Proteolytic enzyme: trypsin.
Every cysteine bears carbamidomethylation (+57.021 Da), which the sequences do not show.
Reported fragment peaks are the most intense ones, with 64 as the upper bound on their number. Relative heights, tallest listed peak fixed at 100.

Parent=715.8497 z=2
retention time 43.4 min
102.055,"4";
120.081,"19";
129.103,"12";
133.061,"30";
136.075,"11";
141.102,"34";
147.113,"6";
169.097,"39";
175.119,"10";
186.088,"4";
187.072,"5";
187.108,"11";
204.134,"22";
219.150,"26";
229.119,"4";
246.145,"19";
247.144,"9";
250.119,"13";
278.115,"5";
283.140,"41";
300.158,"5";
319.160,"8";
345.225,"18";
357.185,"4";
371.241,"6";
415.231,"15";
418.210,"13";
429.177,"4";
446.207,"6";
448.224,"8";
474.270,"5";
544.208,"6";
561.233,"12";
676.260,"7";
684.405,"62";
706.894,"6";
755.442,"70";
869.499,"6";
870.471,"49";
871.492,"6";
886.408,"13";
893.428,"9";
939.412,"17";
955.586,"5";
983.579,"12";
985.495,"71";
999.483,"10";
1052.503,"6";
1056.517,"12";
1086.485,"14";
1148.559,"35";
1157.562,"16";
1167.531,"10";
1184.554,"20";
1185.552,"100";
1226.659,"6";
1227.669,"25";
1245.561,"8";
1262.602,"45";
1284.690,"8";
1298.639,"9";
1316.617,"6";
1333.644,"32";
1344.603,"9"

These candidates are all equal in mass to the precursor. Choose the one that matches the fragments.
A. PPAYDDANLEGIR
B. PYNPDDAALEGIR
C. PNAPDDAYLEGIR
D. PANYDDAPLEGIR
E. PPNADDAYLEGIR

(D)
In terms of matched b and y ions, the counts are 5 for A, 6 for B, 7 for C, 16 for D and 5 for E.

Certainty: near certain
Annotation: 102.055 [imm E], 136.075 [imm Y], 141.102 [a2], 169.097 [b2], 175.119 [y1], 186.088 [internal-AN], 187.072 [internal-DA], 250.119 [internal-NY-CO], 278.115 [internal-NY], 283.140 [b3], 300.158 [internal-LEG], 345.225 [y3], 418.210 [a4], 429.177 [b4-NH3], 446.207 [b4], 474.270 [y4], 544.208 [b5-NH3], 561.233 [b5], 676.260 [b6], 684.405 [y6], 755.442 [y7], 870.471 [y8], 985.495 [y9], 1086.485 [b10], 1148.559 [y10], 1262.602 [y11], 1316.617 [y12-NH3], 1333.644 [y12]